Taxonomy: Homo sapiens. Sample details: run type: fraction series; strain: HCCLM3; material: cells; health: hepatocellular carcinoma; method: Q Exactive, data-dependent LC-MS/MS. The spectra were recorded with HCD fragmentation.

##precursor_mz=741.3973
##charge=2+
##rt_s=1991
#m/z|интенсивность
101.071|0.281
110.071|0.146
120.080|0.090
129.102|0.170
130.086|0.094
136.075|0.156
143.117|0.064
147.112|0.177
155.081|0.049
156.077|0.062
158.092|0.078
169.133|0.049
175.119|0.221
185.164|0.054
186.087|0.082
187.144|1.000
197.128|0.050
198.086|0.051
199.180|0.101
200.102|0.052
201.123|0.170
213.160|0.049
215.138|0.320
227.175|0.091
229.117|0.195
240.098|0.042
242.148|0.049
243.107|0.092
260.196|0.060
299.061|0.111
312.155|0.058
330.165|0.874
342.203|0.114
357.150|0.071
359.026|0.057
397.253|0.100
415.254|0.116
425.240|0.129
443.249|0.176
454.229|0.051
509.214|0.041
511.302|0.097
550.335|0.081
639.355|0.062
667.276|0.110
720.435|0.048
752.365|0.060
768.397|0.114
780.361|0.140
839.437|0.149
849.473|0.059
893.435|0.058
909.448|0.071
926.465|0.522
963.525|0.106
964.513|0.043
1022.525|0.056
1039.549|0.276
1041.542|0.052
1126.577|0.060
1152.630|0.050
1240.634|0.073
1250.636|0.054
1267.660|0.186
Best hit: TIDLLSAEQNHIK
Confidence: very strong
Not ruled out: none in contention
Modified residues: none | Molecular formula: C64H108N18O22 | Error: -5.7 ppm | Share of listed intensity explained: 72% | Bonds covered: 11 of 12 | Source protein: Cordon-bleu protein-like 1 (COBLL1, Q53SF7) | Position in protein: 99-111
Marked peaks:
- y1, 147.112
- y2, 260.196
- y3, 397.253
- y4, 511.302
- y5, 639.355
- y6, 768.397
- y7, 839.437
- y8, 926.465
- y9, 1039.549
- y10, 1152.630
- y11, 1267.660
- b2, 215.138
- b3, 330.165
- b4, 443.249
- y1-H2O, 129.102
- y1-NH3, 130.086
- y8-NH3, 909.448
- y9-NH3, 1022.525
- y11-NH3, 1250.636
- b2-H2O, 197.128
- b3-H2O, 312.155
- b4-H2O, 425.240
- a2, 187.144
- a4, 415.254
- internal LL-CO, 199.180
- internal LS, 201.123
- internal LL, 227.175
- internal ID, 229.117
- internal QN, 243.107
- internal IDL, 342.203
- immonium Q, 101.071
- immonium H, 110.071